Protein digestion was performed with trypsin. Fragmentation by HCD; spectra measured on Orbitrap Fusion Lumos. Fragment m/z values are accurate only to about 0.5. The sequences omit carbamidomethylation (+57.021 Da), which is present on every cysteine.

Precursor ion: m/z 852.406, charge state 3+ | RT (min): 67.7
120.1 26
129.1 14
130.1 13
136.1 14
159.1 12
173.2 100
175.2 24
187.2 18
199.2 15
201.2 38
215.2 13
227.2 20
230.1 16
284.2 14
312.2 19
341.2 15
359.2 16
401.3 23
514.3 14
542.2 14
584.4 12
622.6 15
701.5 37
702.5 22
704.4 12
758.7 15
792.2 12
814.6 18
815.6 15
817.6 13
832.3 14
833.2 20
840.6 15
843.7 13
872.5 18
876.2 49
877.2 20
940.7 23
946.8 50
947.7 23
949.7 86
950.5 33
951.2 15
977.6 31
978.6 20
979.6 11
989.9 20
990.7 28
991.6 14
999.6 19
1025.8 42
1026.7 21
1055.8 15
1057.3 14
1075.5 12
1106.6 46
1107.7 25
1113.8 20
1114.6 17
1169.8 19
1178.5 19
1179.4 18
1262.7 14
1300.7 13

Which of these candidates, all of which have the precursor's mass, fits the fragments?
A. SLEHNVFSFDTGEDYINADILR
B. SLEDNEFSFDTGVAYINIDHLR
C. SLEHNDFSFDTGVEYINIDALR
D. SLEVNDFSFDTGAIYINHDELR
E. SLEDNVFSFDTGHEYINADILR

Option E, SLEDNVFSFDTGHEYINADILR. b and y ions with a match: 8 for A, 7 for B, 11 for C, 11 for D and 16 for E.

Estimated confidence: 99%
Interpreted peaks: 175.2 (y1), 401.3 (y3), 701.5 (y6), 814.6 (y7), 977.6 (y8), 1106.6 (y9), 1300.7 (y11), 832.3 (y14++), 876.2 (y15++), 949.7 (y16++), 704.4 (y18+++), 1113.8 (y19++), 1178.5 (y20++), 201.2 (b2), 312.2 (b3-H2O), 542.2 (b5-NH3), 173.2 (a2), 120.1 (F immonium), 136.1 (Y immonium), 702.5 (y6 iso1), 978.6 (y8 iso1), 1107.7 (y9 iso1)